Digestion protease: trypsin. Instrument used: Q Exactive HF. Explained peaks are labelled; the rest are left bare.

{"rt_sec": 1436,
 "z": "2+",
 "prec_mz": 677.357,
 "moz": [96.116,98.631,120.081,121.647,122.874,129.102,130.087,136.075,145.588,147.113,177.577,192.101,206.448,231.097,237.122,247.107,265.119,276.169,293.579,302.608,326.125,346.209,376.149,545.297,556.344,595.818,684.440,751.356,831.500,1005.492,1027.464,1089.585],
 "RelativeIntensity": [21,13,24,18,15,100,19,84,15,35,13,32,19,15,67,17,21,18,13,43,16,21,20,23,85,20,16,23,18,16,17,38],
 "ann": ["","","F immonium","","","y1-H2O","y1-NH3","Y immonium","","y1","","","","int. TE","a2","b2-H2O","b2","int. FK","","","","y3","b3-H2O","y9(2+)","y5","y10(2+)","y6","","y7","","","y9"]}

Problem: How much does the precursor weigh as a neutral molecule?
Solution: By the relation M = (m/z − 1.00728) × 2, M is 1352.699 Da.

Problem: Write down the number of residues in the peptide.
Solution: The peptide has 11 residues.

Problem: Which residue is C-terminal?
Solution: Lysine, written K.

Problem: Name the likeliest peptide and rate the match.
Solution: YTEEFKPIAQK
Est. probability: 99%

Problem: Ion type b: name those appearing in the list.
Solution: b2.